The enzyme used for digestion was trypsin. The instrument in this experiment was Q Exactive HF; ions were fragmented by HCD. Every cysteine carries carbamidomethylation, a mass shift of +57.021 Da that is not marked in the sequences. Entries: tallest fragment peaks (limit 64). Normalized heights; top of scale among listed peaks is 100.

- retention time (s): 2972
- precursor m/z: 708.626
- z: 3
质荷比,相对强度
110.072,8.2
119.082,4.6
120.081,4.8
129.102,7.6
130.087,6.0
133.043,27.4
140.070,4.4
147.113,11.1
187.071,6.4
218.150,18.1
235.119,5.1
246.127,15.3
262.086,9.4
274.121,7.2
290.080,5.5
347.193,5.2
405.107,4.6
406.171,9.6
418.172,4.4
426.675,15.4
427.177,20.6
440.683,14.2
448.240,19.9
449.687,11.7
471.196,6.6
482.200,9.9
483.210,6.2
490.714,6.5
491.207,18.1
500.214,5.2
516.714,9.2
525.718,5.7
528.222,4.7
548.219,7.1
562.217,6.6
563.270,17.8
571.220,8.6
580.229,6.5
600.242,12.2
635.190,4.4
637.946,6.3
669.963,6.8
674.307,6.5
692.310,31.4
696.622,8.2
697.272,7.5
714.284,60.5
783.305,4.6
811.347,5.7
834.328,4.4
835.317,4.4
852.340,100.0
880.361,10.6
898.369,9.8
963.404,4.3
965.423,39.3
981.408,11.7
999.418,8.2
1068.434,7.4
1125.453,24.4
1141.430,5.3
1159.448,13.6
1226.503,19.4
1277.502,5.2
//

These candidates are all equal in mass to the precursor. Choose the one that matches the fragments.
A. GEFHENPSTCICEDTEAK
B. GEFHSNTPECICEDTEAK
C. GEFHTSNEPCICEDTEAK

A = GEFHENPSTCICEDTEAK. How many b and y ions does each candidate match? 22 for A, 17 for B and 17 for C.

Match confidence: confident, 99%
Marked peaks:
110.07	H immonium
120.08	F immonium
129.10	y1-H2O
130.09	y1-NH3
133.04	C(cam) immonium
147.11	y1
187.07	b2
218.15	y2
246.13	int CI-CO
262.09	int TC
274.12	int CI
290.08	int CE
347.19	y3
405.11	int CED
406.17	b7++
426.68	y7++
440.68	b8-H2O++
448.24	y4
449.69	b8++
471.20	b4
491.21	b9-H2O++
500.21	b9++
528.22	int FHEN
563.27	y5
571.22	b10-H2O++
580.23	b10++
600.24	b5
692.31	y6
714.28	b6
834.33	y7-H2O
835.32	y7-NH3
852.34	y7
880.36	b8-H2O
898.37	b8
965.42	y8
981.41	b9-H2O
999.42	b9
1125.45	y9
1141.43	b10-H2O
1159.45	b10
1226.50	y10